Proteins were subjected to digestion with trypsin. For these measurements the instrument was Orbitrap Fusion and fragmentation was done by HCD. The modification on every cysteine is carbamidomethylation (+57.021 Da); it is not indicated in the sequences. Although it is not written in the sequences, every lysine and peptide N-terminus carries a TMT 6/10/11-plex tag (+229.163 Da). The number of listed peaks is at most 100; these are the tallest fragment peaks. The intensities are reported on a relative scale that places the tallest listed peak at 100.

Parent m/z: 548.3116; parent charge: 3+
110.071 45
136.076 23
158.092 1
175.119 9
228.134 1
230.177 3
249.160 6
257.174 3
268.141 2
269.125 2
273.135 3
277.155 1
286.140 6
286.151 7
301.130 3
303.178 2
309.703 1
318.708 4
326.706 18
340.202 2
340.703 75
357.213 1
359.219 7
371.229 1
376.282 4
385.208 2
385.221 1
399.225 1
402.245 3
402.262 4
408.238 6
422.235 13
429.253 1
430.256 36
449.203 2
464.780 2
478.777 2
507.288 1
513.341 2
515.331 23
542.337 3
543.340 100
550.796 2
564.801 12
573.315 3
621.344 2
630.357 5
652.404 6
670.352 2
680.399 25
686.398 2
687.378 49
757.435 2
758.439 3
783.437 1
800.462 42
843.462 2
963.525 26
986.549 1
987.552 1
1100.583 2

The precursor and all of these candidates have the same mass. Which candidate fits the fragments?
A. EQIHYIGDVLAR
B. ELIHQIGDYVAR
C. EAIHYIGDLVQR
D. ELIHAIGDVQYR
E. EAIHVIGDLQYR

C fits best. Compare the matched b and y ions: 4 for A, 2 for B, 21 for C, 2 for D and 9 for E.

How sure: 0.99
Explained peaks: 543.340: b3 | 340.703: b4(2+) | 687.378: y6 | 110.071: imm(H) | 800.462: y7 | 430.256: b2 | 963.525: y8 | 680.399: b4 | 515.331: y4 | 136.076: imm(Y) | 422.235: b5(2+) | 564.801: b8(2+) | 175.119: y1 | 286.151: y2-NH3 | 359.219: b1 | 286.140: int(IGD) | 249.160: int(YI-CO) | 652.404: a4 | 630.357: y5 | 402.262: a2 | 273.135: int(HY-CO) | 402.245: y3 | 301.130: int(HY) | 303.178: y2 | 550.796: y9(2+) | 385.208: int(GDLV) | 1100.583: y9 | 478.777: b6(2+) | 670.352: y6-NH3 | 449.203: int(YIGD) | 843.462: b5 | 621.344: b9(2+) | 783.437: y7-NH3 | 228.134: int(VQ) | 277.155: int(YI) | 158.092: y1-NH3 | 385.221: y3-NH3 | 399.225: int(IGDL) | 507.288: b7(2+)